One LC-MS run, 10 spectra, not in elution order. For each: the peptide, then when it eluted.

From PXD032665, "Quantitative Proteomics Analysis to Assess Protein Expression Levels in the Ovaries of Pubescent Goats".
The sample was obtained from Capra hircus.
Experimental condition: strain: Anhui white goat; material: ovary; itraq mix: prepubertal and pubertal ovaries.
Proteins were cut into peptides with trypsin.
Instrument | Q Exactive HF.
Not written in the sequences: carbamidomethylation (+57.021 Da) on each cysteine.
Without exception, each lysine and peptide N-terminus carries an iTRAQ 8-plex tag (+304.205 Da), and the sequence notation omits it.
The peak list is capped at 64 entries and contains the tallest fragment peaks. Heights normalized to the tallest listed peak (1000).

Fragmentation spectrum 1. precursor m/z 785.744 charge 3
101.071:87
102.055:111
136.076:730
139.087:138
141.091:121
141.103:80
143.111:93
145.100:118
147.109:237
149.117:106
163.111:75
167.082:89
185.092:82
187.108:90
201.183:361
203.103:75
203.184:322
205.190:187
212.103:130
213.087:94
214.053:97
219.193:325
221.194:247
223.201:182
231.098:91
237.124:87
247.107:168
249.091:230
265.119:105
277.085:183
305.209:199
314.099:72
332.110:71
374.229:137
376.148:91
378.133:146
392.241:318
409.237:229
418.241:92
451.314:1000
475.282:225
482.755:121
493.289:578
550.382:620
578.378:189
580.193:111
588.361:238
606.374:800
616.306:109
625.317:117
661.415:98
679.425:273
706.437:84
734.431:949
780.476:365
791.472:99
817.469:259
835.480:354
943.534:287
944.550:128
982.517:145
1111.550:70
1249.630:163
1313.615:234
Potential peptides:
1. STIQTM(+15.99)ESDVYTEVK, almost certain, 99%
Interpreted peaks:
451.31: y1
734.43: b4
606.37: b3
136.08: immonium Y
550.38: y2
493.29: b2
780.48: y4
835.48: b5
392.24: b1
943.53: y5
679.43: y3
817.47: b5-H2O
588.36: b3-H2O
1313.62: b9
249.09: int(TM(+15.99))
475.28: b2-H2O
305.21: tag ion
578.38: a3
277.09: int(M(+15.99)E)
378.13: int(TM(+15.99)E)
982.52: b6
102.06: immonium E
661.42: y3-H2O
101.07: immonium Q
706.44: a4
1111.55: b7
tR = 36.8 min

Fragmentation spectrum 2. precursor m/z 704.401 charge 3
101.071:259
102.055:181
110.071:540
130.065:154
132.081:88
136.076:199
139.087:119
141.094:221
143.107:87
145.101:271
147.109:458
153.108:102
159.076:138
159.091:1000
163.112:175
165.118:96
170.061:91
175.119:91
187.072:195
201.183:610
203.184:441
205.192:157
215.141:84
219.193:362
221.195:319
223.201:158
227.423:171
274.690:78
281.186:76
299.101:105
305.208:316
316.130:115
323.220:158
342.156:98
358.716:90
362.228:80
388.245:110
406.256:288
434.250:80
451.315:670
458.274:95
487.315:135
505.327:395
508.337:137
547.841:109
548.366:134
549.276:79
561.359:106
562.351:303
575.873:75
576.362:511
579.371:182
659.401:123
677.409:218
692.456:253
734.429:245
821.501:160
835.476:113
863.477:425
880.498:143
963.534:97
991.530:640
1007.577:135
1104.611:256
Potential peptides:
1. TVATGEQIWEIQK, almost certain, 99%
Interpreted peaks:
159.09: immonium W
451.32: y1
991.53: b7
576.36: b3
863.48: b6
505.33: b2
305.21: tag ion
562.35: y2-NH3
406.26: b1
101.07: immonium Q
1104.61: b8
692.46: y3
734.43: b5
677.41: b4
187.07: int(GE)
579.37: y2
102.06: immonium E
821.50: y4
159.08: int(TG)
1007.58: y5
487.32: b2-H2O
548.37: a3
659.40: b4-H2O
835.48: a6
561.36: y2-H2O
963.53: a7
tR = 44.6 min

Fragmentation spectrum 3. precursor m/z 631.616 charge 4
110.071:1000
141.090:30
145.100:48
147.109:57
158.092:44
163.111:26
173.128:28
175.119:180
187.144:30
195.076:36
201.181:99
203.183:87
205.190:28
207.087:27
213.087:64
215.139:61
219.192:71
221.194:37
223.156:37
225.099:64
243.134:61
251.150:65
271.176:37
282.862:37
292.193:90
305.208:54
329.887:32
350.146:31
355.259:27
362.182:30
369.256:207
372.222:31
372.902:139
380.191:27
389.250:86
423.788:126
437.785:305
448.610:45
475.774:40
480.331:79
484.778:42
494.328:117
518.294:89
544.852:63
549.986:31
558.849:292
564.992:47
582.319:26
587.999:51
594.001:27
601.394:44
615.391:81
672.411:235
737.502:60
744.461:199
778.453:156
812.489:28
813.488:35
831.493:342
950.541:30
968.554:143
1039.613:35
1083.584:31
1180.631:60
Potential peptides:
1. KHLEINPDHSIIETLR, almost certain, 99%
Interpreted peaks:
110.07: immonium H
831.49: y7
437.79: b2++
558.85: b4++
672.41: b6++
369.26: b1++
744.46: y6
175.12: y1
778.45: b8++
968.55: y8
372.90: b4+++
494.33: b3++
292.19: b2+++
518.29: y4
389.25: y3
615.39: b5++
251.15: int(HL)
225.10: int(HS)
213.09: int(PD)
215.14: int(TL)
243.13: int(LE)
737.50: b1
1180.63: y10
564.99: b9+++
448.61: b6+++
158.09: y1-NH3
484.78: y8++
475.77: y8-H2O++
271.18: y2-NH3
223.16: int(HL-CO)
813.49: y7-H2O
329.89: b3+++
350.15: int(PDH)
1083.58: y9
372.22: y3-NH3
950.54: y8-H2O
187.14: int(TL-CO)
362.18: int(HLE-H2O)
594.00: b10+++
207.09: int(HS-H2O)
380.19: int(HLE)
tR = 38.5 min

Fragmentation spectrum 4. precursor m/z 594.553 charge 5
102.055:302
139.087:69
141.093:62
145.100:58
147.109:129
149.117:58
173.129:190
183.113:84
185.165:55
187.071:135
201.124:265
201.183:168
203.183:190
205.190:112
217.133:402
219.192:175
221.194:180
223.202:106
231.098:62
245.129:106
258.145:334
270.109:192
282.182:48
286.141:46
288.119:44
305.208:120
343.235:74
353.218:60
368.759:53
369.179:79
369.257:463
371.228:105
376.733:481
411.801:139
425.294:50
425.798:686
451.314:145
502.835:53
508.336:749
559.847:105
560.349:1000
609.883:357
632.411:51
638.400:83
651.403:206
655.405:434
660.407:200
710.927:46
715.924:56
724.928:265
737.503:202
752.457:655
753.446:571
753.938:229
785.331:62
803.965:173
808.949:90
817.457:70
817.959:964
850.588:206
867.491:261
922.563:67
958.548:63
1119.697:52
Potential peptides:
1. KLPGDVTEGEVISLGLPFGK, almost certain, 99%
Interpreted peaks:
560.35: b5++
817.96: b10++
508.34: y2
425.80: b2++
752.46: y4
753.45: b9++
376.73: y4++
369.26: b1++
655.41: y3
217.13: int(PF-CO)
609.88: b6++
258.15: int(SLG)
102.06: immonium E
724.93: b8++
201.12: int(VT)
867.49: b11++
850.59: b2
651.40: b7-H2O++
737.50: b1
660.41: b7++
270.11: int(PGD)
173.13: int(VT-CO)
451.31: y1
187.07: int(EG)
305.21: tag ion
245.13: int(PF)
371.23: int(ISLG)
808.95: b10-H2O++
183.11: int(VT-H2O)
922.56: y6
958.55: b13-H2O++
231.10: int(TE)
715.92: b8-H2O++
502.84: b4++
1119.70: b5
288.12: int(TEG)
tR = 54.0 min

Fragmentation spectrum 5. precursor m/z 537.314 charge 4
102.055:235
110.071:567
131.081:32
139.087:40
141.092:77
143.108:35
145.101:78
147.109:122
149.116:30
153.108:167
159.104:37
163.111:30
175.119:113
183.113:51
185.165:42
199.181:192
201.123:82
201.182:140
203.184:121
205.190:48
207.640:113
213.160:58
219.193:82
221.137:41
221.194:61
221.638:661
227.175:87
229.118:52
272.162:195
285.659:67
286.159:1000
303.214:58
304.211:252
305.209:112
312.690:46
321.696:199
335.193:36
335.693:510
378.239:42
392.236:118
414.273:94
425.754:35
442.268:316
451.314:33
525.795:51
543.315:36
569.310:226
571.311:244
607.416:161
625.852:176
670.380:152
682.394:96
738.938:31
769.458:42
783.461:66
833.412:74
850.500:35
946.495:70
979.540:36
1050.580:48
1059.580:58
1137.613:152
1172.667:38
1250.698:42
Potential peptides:
1. HEVLLISAEQDKR, almost certain, 99%
Interpreted peaks:
286.16: b2++
221.64: b1++
110.07: immonium H
335.69: b3++
442.27: b1
304.21: y2++
571.31: b2
102.06: immonium E
569.31: y7++
272.16: int(ISA)
199.18: int(LL-CO)
625.85: y8++
607.42: y2
1137.61: y7
670.38: b3
392.24: b4++
175.12: y1
305.21: tag ion
682.39: y9++
414.27: a1
227.18: int(LL)
201.12: int(IS)
783.46: b4
213.16: int(VL)
229.12: int(EV)
525.80: y6++
183.11: int(IS-H2O)
1050.58: y6
185.17: int(VL-CO)
1250.70: y8
979.54: y5
543.32: a2
425.75: y4++
850.50: y4
738.94: y10++
tR = 33.0 min

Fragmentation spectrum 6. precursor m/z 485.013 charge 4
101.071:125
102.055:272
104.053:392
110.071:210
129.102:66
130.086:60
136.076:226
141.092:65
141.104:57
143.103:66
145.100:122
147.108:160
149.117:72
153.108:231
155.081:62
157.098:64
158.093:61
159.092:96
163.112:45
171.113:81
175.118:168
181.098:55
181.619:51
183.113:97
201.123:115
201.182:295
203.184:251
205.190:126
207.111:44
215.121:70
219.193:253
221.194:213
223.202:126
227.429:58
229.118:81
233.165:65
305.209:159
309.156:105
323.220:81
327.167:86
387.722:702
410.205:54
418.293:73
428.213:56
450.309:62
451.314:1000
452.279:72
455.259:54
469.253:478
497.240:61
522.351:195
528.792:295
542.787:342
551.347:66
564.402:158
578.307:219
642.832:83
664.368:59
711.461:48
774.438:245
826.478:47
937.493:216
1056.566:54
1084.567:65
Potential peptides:
1. RPTDYFAEMAK, almost certain, 99%
Interpreted peaks:
451.31: y1
387.72: b4++
469.25: b5++
104.05: immonium M
542.79: b6++
102.06: immonium E
774.44: b4
136.08: immonium Y
578.31: b7++
937.49: b5
522.35: y2
305.21: tag ion
642.83: b8++
1084.57: b6
1056.57: a6
tR = 40.0 min

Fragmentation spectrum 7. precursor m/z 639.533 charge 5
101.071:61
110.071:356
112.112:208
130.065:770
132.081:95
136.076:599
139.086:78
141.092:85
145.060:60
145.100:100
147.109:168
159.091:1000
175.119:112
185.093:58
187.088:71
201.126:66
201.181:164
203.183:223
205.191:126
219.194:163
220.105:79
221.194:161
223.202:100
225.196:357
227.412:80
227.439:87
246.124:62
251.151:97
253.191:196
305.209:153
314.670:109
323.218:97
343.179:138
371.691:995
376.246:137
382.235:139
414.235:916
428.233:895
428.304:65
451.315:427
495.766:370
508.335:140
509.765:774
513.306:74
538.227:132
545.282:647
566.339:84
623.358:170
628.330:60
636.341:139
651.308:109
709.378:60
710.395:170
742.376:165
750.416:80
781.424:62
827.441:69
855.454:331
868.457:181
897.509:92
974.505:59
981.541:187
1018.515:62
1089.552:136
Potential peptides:
1. AHDGGIYAISWSPDSTHLLSASGDK, almost certain, 99%
Interpreted peaks:
159.09: immonium W
371.69: b5++
428.23: b6++
509.77: b7++
545.28: b8++
136.08: immonium Y
451.32: y1
110.07: immonium H
855.45: b6
981.54: y7
868.46: y6
710.40: y4
623.36: y3
742.38: b5
305.21: tag ion
636.34: b10-H2O++
343.18: b4++
376.25: b1
1089.55: b8
314.67: b3++
651.31: int(PDSTHL)
566.34: y2
513.31: b2
781.42: y5
1018.52: b7
628.33: b3
145.06: int(SG)
tR = 46.2 min

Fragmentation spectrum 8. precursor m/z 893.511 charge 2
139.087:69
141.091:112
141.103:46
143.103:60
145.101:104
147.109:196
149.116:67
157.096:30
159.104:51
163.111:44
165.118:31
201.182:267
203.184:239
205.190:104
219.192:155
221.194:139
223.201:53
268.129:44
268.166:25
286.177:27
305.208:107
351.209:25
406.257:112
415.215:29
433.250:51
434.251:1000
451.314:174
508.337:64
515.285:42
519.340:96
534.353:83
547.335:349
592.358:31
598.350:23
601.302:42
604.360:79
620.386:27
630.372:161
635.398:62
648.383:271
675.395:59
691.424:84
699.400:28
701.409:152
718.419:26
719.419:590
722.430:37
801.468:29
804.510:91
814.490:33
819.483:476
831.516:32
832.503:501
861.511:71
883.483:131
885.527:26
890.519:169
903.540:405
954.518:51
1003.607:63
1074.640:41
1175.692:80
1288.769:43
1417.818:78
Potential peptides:
1. EITALAPSTM(+15.99)K, almost certain, 99%
Interpreted peaks:
434.25: b1
719.42: b4
832.50: b5
819.48: y5-CH4SO
903.54: b6
547.34: b2
648.38: b3
451.31: y1
890.52: y6-CH4SO
630.37: b3-H2O
701.41: b4-H2O
883.48: y5
406.26: a1
305.21: tag ion
519.34: a2
804.51: a5
691.42: a4
534.35: y2-CH4SO
1175.69: y9-CH4SO
861.51: parent-CH4SO++
1003.61: y7-CH4SO
635.40: y3-CH4SO
954.52: y6
1288.77: y10-CH4SO
1074.64: y8-CH4SO
722.43: y4-CH4SO
814.49: b5-H2O
699.40: y3
620.39: a3
286.18: int(ITA)
885.53: b6-H2O
268.17: int(ITA-H2O)
598.35: y2
tR = 37.2 min

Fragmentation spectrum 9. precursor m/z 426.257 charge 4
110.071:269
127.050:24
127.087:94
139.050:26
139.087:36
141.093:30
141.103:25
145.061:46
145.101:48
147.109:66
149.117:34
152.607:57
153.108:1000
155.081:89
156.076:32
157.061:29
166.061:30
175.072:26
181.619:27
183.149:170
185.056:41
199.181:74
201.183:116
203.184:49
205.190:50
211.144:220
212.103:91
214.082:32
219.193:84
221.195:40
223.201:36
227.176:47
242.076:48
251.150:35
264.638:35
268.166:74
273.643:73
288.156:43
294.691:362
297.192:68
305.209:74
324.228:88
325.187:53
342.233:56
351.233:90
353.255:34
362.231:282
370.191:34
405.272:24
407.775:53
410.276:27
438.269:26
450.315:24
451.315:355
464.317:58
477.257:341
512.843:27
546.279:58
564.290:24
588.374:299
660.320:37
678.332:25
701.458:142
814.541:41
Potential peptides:
1. GDSGGPLIIHK, almost certain, 99%
Interpreted peaks:
294.69: y2++
451.32: y1
477.26: b2
588.37: y2
362.23: b1
110.07: immonium H
211.14: int(PL)
183.15: int(PL-CO)
701.46: y3
127.09: int(GP-CO)
212.10: int(GGP)
351.23: y3++
155.08: int(GP)
324.23: int(PLI)
199.18: int(LI-CO)
305.21: tag ion
268.17: int(GPL)
464.32: y5++
546.28: b3-H2O
342.23: y6+++
407.78: y4++
325.19: int(GGPL)
227.18: int(LI)
145.06: int(SG)
814.54: y4
660.32: b5-H2O
251.15: int(IH)
512.84: y6++
678.33: b5
564.29: b3
127.05: int(SG-H2O)
tR = 32.8 min

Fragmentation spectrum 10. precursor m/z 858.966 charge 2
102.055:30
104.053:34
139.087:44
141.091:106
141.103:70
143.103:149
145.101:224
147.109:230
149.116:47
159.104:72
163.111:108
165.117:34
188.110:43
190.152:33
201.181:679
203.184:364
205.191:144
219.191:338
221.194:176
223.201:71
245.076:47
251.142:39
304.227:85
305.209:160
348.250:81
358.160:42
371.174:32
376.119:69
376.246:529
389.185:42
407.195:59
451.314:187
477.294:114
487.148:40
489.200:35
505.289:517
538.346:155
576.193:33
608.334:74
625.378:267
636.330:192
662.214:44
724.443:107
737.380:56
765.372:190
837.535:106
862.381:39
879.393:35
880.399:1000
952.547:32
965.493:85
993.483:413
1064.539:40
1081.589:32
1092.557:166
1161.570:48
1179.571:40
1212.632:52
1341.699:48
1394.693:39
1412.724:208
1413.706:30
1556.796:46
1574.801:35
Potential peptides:
1. AEMEDLVSSK, almost certain, 99%
Interpreted peaks:
880.40: b5
376.25: b1
505.29: b2
993.48: b6
625.38: y3
636.33: b3
765.37: b4
451.31: y1
1092.56: b7
305.21: tag ion
538.35: y2
477.29: a2
724.44: y4
837.54: y5
348.25: a1
608.33: a3
737.38: a4
1212.63: y8
1341.70: y9
1161.57: b8-H2O
245.08: int(ED)
358.16: int(EDL)
1179.57: b8
862.38: b5-H2O
489.20: int(MEDL)
104.05: immonium M
952.55: y6
1081.59: y7
102.06: immonium E
tR = 39.2 min